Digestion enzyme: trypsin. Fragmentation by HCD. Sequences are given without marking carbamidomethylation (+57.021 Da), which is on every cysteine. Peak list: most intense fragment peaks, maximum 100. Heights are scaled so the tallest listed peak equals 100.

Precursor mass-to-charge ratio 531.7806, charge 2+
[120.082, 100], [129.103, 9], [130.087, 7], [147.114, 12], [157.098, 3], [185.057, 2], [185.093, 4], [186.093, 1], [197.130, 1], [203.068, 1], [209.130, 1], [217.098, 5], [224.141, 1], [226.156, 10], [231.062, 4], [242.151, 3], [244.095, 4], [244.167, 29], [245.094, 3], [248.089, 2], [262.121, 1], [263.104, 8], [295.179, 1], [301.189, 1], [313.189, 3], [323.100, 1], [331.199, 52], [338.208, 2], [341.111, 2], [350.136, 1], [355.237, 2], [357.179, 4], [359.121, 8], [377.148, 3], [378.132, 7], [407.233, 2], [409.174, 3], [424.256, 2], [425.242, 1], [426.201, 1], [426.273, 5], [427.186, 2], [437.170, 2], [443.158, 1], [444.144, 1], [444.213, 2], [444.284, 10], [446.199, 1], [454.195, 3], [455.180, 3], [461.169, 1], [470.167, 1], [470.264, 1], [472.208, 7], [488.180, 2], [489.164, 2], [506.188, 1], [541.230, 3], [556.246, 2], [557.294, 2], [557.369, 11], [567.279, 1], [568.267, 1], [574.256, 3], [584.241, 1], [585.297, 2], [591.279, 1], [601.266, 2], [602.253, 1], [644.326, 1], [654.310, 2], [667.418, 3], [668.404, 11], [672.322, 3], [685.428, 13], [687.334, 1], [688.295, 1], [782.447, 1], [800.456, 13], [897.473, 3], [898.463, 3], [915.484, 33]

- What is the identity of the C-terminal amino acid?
  Lysine, written K.

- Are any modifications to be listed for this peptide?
  Yes, the peptide carries deamidation on N2.

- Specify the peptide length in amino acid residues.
  9 amino acid residues.

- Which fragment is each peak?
  120.082 F immonium, 129.103 y1-H2O, 130.087 y1-NH3, 147.114 y1, 157.098 internal SP-CO, 185.093 internal SP, 203.068 internal N(+0.98)D-CO, 226.156 y2-H2O, 231.062 internal N(+0.98)D, 242.151 internal QL, 244.095 internal DQ, 244.167 y2, 245.094 b2-H2O, 263.104 b2, 313.189 y3-H2O, 331.199 y3, 350.136 a3, 355.237 internal QLI, 357.179 internal DQL, 359.121 internal N(+0.98)DQ, 378.132 b3, 426.273 y4-H2O, 444.284 y4, 470.264 internal DQLI, 472.208 internal N(+0.98)DQL, 488.180 b4-H2O, 489.164 b4-NH3, 506.188 b4, 557.369 y5, 601.266 b5-H2O, 602.253 b5-NH3, 667.418 y6-H2O, 668.404 y6-NH3, 685.428 y6, 782.447 y7-H2O, 800.456 y7, 897.473 y8-H2O, 898.463 y8-NH3, 915.484 y8

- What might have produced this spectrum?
  FN(+0.98)DQLISPK
ID confidence: 0.99

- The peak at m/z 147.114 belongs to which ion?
  m/z 147.114, ion y1, the last residue (K), charge 1+.

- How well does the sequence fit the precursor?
  Computed m/z 531.7769, giving +6.9 ppm error.